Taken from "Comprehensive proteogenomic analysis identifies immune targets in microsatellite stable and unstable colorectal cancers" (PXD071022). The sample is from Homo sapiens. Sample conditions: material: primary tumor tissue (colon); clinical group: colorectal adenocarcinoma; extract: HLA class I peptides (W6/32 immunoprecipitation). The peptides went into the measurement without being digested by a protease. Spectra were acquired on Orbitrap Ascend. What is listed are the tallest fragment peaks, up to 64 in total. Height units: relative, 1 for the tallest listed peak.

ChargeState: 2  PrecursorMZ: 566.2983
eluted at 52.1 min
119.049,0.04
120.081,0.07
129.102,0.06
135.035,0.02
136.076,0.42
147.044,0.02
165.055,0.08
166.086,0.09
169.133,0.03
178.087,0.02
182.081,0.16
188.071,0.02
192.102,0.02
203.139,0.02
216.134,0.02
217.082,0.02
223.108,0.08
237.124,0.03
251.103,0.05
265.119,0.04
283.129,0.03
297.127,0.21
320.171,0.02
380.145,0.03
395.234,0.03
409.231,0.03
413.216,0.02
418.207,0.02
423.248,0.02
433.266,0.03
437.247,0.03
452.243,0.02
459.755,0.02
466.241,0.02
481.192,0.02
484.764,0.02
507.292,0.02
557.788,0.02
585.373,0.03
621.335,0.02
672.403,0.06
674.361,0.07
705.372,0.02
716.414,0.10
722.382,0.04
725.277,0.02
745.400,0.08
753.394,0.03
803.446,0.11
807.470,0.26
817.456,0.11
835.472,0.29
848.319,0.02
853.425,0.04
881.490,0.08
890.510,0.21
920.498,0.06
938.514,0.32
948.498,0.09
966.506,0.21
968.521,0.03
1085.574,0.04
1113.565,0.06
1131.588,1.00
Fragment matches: 166.09 is y1 +F; 297.13 is y2 +M; 753.39 is y6; 881.49 is y7 +K; 968.52 is y8 +S; 484.76 is y8^2+; 251.10 is b2 +YS; 507.29 is b4 +KK; 621.34 is b5 +N; 722.38 is b6 +T; 835.47 is b7 +I; 966.51 is b8 +M; 817.46 is b7-H2O; 409.23 is b7-H2O^2+; 948.50 is b8-H2O; 223.11 is a2; 807.47 is a7; 938.51 is a8; 557.79 is p-NH3^2+; 1131.59 is p; 120.08 is imm(F); 136.08 is imm(Y)
Call: YSKKNTIMF [very strong, 99%]
Modifications: none | Molecular formula: C52H82N12O14S | Taxon: Homo sapiens | Precursor neutral mass: 1130.582 Da | Order not fixed by the main ion series: none